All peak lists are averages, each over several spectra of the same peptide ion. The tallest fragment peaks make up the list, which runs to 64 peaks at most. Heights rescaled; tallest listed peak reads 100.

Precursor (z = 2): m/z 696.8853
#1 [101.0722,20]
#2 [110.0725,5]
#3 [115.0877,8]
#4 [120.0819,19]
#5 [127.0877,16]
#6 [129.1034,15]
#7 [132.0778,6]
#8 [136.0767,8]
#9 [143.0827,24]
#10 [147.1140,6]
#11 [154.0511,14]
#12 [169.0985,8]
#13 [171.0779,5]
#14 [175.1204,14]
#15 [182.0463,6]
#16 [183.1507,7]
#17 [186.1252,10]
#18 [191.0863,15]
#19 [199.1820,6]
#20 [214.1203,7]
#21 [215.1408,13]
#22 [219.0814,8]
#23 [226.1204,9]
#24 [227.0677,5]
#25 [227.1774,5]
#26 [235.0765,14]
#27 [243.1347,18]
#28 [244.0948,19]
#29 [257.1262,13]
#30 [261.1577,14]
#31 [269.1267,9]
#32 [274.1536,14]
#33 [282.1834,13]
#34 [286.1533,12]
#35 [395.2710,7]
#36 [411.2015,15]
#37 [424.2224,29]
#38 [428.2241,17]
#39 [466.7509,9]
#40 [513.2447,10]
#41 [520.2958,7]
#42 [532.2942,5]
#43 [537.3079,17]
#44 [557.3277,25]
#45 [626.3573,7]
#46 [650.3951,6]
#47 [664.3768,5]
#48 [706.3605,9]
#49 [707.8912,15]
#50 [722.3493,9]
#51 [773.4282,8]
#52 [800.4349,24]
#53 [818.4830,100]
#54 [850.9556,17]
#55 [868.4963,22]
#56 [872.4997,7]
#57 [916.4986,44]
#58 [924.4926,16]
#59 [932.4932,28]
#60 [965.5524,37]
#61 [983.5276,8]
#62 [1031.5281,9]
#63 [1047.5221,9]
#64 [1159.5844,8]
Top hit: AANK(+43.01)FPAIIYGGK 0.99
PTMs: carbamylation on K4
Formula: C65H101N17O17
Bonds covered: 9 of 12
Interpreted peaks:
#1 [101.0722,20] "n/a"
#2 [110.0725,5] "n/a"
#3 [115.0877,8] "a2"
#4 [120.0819,19] "immonium F"
#5 [127.0877,16] "n/a"
#6 [129.1034,15] "y1-H2O"
#7 [132.0778,6] "n/a"
#8 [136.0767,8] "immonium Y"
#9 [143.0827,24] "b2"
#10 [147.1140,6] "y1"
#11 [154.0511,14] "n/a"
#12 [169.0985,8] "n/a"
#13 [171.0779,5] "n/a"
#14 [175.1204,14] "n/a"
#15 [182.0463,6] "n/a"
#16 [183.1507,7] "n/a"
#17 [186.1252,10] "y2-H2O"
#18 [191.0863,15] "n/a"
#19 [199.1820,6] "n/a"
#20 [214.1203,7] "n/a"
#21 [215.1408,13] "n/a"
#22 [219.0814,8] "n/a"
#23 [226.1204,9] "n/a"
#24 [227.0677,5] "n/a"
#25 [227.1774,5] "n/a"
#26 [235.0765,14] "n/a"
#27 [243.1347,18] "n/a"
#28 [244.0948,19] "n/a"
#29 [257.1262,13] "b3"
#30 [261.1577,14] "y3"
#31 [269.1267,9] "n/a"
#32 [274.1536,14] "n/a"
#33 [282.1834,13] "internal-PAI"
#34 [286.1533,12] "n/a"
#35 [395.2710,7] "internal-PAII"
#36 [411.2015,15] "b4-NH3"
#37 [424.2224,29] "y4"
#38 [428.2241,17] "b4"
#39 [466.7509,9] "n/a"
#40 [513.2447,10] "n/a"
#41 [520.2958,7] "n/a"
#42 [532.2942,5] "n/a"
#43 [537.3079,17] "y5"
#44 [557.3277,25] "n/a"
#45 [626.3573,7] "n/a"
#46 [650.3951,6] "y6"
#47 [664.3768,5] "n/a"
#48 [706.3605,9] "n/a"
#49 [707.8912,15] "n/a"
#50 [722.3493,9] "n/a"
#51 [773.4282,8] "n/a"
#52 [800.4349,24] "n/a"
#53 [818.4830,100] "y8"
#54 [850.9556,17] "n/a"
#55 [868.4963,22] "n/a"
#56 [872.4997,7] "n/a"
#57 [916.4986,44] "n/a"
#58 [924.4926,16] "n/a"
#59 [932.4932,28] "n/a"
#60 [965.5524,37] "y9"
#61 [983.5276,8] "n/a"
#62 [1031.5281,9] "n/a"
#63 [1047.5221,9] "n/a"
#64 [1159.5844,8] "n/a"

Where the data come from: The sample originates from Escherichia coli. Fragmentation method: HCD.